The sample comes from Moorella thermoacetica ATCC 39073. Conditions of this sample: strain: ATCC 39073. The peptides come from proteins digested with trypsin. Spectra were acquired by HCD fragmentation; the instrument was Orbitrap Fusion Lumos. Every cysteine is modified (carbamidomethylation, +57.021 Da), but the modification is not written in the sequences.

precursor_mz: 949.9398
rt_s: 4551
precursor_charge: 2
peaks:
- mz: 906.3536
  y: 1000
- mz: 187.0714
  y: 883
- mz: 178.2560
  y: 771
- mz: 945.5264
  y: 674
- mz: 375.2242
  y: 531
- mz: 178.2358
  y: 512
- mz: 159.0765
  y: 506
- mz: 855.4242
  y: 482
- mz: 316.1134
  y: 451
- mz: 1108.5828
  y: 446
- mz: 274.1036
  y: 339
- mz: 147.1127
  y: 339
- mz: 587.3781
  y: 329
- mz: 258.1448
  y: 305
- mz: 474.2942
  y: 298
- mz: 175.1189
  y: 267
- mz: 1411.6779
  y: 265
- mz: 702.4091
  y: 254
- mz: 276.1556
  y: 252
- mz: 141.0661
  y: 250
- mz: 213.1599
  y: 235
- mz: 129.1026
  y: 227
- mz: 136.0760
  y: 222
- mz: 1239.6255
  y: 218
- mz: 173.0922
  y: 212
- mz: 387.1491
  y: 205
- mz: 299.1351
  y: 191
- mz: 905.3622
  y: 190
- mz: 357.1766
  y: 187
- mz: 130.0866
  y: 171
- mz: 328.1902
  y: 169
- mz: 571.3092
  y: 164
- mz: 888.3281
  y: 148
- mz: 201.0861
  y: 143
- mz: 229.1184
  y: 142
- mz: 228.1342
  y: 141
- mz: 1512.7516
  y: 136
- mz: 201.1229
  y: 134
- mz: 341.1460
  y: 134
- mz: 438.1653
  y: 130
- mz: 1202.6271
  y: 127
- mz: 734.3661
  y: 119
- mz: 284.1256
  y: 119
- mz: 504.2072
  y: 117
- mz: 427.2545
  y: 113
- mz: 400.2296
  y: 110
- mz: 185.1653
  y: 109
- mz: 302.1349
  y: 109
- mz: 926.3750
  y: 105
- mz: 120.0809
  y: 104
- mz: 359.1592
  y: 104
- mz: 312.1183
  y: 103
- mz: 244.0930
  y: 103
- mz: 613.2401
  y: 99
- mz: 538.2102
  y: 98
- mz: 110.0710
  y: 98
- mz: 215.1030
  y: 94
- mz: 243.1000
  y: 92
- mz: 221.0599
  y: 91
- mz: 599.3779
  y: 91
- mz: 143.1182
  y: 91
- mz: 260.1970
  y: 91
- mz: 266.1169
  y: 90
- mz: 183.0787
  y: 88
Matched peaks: 147.1127 (y1) | 276.1556 (y2) | 375.2242 (y3) | 474.2942 (y4) | 587.3781 (y5) | 702.4091 (y6) | 945.5264 (y9) | 1108.5828 (y10) | 1239.6255 (y11) | 1411.6779 (y13) | 187.0714 (b2) | 316.1134 (b3) | 387.1491 (b4) | 129.1026 (y1-18) | 130.0866 (y1-17) | 258.1448 (y2-18) | 159.0765 (a2) | 359.1592 (a4) | 173.0922 (int(AT)) | 185.1653 (int(LV-28)) | 201.0861 (int(EA)) | 201.1229 (int(DL-28)) | 213.1599 (int(LV)) | 215.1030 (int(VD)) | 229.1184 (int(DL)) | 274.1036 (int(TGD)) | 284.1256 (int(EAT-18)) | 302.1349 (int(EAT)) | 427.2545 (int(VDLV)) | 136.0760 (imm Y)
Best hit: GEEATGDMYGSVDLVVEK
Probability: 99%
PTMs: none
Elemental formula: C80H127N19O32S
Calculated mass: 1897.8615 Da
Intensity explained: 56%
Backbone bonds with an ion: 13 of 17
Order taken from the database: G1-E2, G6-D7, G10-V12